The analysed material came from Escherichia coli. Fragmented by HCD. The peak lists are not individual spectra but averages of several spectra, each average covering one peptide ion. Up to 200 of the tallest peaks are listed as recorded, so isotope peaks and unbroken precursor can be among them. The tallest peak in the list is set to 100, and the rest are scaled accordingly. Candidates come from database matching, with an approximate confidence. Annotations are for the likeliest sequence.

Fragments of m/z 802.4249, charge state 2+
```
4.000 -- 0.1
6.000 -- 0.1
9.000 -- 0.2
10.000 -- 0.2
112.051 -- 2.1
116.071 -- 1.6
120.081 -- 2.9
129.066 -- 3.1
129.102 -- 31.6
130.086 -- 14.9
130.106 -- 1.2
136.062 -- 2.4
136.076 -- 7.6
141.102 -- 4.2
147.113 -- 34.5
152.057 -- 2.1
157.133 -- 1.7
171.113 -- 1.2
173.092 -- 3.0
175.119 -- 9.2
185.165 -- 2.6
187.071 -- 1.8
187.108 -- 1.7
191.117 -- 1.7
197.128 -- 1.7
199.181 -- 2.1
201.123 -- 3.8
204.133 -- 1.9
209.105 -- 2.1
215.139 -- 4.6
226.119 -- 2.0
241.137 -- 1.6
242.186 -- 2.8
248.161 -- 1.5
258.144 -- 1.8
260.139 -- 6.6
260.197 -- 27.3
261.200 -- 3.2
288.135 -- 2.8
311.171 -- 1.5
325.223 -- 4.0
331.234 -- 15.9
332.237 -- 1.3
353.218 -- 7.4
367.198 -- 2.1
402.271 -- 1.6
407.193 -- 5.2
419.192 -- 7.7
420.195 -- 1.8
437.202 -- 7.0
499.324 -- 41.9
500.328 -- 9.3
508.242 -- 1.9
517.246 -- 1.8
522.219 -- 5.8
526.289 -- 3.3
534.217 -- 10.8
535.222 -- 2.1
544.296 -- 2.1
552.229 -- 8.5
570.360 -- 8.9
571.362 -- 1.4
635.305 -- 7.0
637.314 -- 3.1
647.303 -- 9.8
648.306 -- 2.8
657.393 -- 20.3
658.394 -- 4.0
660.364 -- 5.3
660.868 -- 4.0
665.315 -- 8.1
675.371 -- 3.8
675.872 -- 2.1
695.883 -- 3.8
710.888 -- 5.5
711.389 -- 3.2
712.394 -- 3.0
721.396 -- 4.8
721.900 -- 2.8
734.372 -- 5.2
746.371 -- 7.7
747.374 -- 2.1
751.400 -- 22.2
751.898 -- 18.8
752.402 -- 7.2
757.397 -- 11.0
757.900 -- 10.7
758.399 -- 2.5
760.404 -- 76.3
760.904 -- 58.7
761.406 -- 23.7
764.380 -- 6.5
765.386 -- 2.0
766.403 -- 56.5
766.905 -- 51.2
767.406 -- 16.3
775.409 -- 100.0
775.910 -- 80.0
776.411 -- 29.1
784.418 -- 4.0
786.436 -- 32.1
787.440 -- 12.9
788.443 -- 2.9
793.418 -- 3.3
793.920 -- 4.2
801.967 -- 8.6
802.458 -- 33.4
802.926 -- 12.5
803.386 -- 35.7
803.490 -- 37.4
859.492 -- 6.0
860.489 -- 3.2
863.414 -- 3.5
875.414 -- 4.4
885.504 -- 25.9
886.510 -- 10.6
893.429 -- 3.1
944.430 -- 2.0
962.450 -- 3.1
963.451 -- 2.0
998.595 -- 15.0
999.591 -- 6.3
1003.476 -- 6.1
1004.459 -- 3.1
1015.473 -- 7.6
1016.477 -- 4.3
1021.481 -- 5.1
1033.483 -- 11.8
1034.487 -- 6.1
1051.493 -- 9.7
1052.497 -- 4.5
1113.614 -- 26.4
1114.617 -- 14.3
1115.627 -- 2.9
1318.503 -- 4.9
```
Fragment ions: 147.113 [y1], 260.197 [y2], 331.234 [y3], 402.271 [y4], 499.324 [y5], 570.360 [y6], 657.393 [y7], 786.436 [y8], 885.504 [y9], 998.595 [y10], 1113.614 [y11], 637.314 [b11^2], 129.102 [y1-H2O], 130.086 [y1-NH3], 242.186 [y2-H2O], 173.092 [a2], 793.418 [parent-H2O^2], 311.171 [APAA internal], 353.218 [PAAL internal], 130.106 [y1-H2O 13C], 261.200 [y2 13C], 332.237 [y3 13C], 500.328 [y5 13C], 571.362 [y6 13C], 658.394 [y7 13C], 787.440 [y8 13C], 788.443 [y8 13C2], 793.920 [parent-H2O^2 13C], 886.510 [y9 13C], 999.591 [y10 13C], 1114.617 [y11 13C], 1115.627 [y11 13C2]
Best candidate: EAK[Hex]DLVESAPAALK [very strong, 99%]
Mods: a hexose on K3; Intensity explained: 28%; Protein: Large ribosomal subunit protein bL12 (rplL, P0A7K2); Species: Escherichia coli